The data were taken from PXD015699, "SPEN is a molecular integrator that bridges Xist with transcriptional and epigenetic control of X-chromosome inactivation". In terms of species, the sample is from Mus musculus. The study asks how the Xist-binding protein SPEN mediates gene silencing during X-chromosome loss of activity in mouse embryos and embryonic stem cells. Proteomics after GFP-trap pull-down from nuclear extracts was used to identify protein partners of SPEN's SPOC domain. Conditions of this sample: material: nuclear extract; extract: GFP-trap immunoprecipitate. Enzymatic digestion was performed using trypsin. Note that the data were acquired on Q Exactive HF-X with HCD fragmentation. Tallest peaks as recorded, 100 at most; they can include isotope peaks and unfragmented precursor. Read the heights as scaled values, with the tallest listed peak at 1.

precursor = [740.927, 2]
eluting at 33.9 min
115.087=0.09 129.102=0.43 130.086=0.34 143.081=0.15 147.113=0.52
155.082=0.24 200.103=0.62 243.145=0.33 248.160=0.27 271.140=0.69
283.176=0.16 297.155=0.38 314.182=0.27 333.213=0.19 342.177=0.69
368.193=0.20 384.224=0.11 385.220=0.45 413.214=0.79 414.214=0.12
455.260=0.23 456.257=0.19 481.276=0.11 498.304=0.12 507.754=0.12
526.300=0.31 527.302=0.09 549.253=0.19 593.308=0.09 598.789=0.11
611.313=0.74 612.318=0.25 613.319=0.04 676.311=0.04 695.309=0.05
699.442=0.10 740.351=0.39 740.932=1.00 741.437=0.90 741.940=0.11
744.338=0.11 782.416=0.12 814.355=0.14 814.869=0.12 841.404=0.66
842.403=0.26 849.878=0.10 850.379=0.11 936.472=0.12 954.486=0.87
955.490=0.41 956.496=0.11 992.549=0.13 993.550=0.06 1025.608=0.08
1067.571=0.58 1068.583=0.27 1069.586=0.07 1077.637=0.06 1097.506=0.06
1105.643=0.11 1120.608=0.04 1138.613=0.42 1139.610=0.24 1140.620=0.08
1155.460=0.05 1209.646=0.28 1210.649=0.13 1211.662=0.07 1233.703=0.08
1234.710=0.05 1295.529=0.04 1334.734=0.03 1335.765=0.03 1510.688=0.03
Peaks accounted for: y1 +K = 147.113, y2 +T = 248.160, y6 = 699.442, y9 +PQT = 1025.608, b4 = 456.257, b7 +PQT = 782.416, b9 +PI = 992.549, b10 +L = 1105.643, b11 +Q = 1233.703, b12 +T = 1334.734, y1-18 = 129.102, y1-17 = 130.086, a10 = 1077.637, p(2+) = 740.932, p(2+) isotope = 741.437, p(2+) 2nd isotope = 741.940, b9 isotope = 993.550, b11 isotope = 1234.710
Leading candidate: IARDPQTPILQTK [90%]
Modified residues: none
Monoisotopic mass: 1479.8409 Da
Explained intensity: 25%
Bond coverage: 6 of 12
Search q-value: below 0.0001
Protein: Targeting protein for Xklp2 (Tpx2, A2APB8)
Location: 363-375
Organism: Mus musculus
Observed mass: 1479.839 Da
Order not shown by the fragments: I1-D4, P5-T7, P8-I9